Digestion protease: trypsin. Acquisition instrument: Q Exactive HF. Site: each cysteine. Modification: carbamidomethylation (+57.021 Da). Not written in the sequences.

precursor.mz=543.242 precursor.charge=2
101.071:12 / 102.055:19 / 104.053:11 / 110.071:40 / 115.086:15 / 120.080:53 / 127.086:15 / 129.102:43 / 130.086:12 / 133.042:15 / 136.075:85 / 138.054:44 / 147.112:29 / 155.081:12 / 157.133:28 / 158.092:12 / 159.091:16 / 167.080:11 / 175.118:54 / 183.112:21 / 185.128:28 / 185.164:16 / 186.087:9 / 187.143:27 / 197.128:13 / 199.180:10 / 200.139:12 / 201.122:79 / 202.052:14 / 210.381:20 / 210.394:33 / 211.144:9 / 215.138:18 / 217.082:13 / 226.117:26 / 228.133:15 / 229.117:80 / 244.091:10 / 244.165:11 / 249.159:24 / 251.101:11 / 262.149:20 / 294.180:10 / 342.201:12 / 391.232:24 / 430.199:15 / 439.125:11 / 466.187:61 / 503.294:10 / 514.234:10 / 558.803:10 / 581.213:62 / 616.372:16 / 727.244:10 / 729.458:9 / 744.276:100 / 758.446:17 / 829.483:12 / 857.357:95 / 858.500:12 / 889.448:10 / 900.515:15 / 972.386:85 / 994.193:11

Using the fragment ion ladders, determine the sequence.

Precursor neutral mass is 1084.469 Da (m/z 543.242, charge state 2+).

In the y series, reading runs from the C-terminus and begins at water plus a proton (19.018):
y1 175.118: +156.100 = R
y3 466.187: +291.069 = tentatively C(+57.02) + M, order unknown
y4 581.213: +115.026 = D
y5 744.276: +163.063 = Y
y6 857.357: +113.081 = L/I
y7 972.386: +115.029 = D
Mass difference, last y ion to MH+: 113.09 = L/I

Take a proton (1.007) as the start and read the b series from the N-terminus:
b2 229.117: +228.110 = tentatively D + L/I, or E + V, or M + P, order unknown
b3 342.201: +113.084 = L/I

Partial sequence: LDLYD(291.069 Da)R. L = Leu or Ile.

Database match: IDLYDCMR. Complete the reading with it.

- C[Carbamidomethyl]M: calculated 291.071, observed 291.069
The whole peptide comes to 1084.468 Da, against 1084.469 measured.

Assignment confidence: confident, 99%
Peak assignments:
y5: 744.276
y6: 857.357
imm(Y): 136.075
y7: 972.386
b2: 229.117
a2: 201.122
y4: 581.213
y3: 466.187
y1: 175.118
imm(C(cam)): 133.042
b3: 342.201
y1-17: 158.092
internal YDC: 439.125
imm(M): 104.053
y5-17: 727.244